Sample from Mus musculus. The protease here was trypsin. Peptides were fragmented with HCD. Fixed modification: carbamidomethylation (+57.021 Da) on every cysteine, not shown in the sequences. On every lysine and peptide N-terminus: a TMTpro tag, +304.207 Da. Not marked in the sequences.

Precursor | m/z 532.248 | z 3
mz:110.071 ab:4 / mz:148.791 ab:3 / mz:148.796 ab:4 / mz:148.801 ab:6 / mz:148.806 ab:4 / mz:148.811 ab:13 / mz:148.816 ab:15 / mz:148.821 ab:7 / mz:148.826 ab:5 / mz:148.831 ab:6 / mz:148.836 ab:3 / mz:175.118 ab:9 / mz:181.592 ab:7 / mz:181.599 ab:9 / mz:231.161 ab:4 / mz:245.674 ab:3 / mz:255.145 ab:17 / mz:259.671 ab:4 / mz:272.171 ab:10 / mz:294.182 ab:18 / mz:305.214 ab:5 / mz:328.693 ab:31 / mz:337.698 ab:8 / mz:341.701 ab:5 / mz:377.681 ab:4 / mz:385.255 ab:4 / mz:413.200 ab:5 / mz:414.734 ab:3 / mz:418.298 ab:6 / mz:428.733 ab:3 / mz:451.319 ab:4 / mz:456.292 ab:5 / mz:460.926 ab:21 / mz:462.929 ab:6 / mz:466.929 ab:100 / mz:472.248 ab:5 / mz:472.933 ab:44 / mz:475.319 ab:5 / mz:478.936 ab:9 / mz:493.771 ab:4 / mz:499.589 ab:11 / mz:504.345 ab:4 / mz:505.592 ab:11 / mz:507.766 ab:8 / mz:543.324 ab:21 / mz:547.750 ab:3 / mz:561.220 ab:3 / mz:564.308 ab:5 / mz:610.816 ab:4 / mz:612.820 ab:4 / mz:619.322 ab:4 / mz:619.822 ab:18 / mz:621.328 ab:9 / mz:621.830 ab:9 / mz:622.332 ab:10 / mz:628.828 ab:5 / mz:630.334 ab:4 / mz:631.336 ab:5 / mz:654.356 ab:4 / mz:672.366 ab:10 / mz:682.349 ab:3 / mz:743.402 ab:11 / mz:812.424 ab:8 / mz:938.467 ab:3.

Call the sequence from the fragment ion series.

Since the precursor at m/z 532.248 has charge 3+, its neutral mass is 1593.722 Da.

y series, C-terminal residue first, counted from water plus a proton (19.018):
y1 175.118: +156.100 = R
y2 272.171: +97.053 = P
y3 385.255: +113.084 = L/I
y4 456.292: +71.037 = A
y5 543.324: +87.032 = S
y6 672.366: +129.042 = E
y7 743.402: +71.036 = A
Final y -> MH+: 851.33 = an open gap

Partial sequence: [851.33]AESALPR. L stands for leucine or isoleucine, which have the same mass.

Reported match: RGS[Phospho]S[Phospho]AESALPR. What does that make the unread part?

- [TMTpro]-RGS[Phospho]S[Phospho]: calculated 851.326, observed 851.33
Total: 1593.724 Da calculated, 1593.722 Da from the precursor.

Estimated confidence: confident
Annotated peaks:
ion	m/z
y1	175.12
b1^2	231.16
y2-NH3	255.15
b2^2	259.67
y2	272.17
b3-H3PO4^2	294.18
intact tag	305.21
b4-H3PO4^2	377.68
y3	385.26
b5-H3PO4^2	413.20
y4	456.29
parent-H3PO4^3	499.59
y5	543.32
b7-H2O^2	561.22
y6-H2O	654.36
y6	672.37
y7	743.40
y8-H3PO4	812.42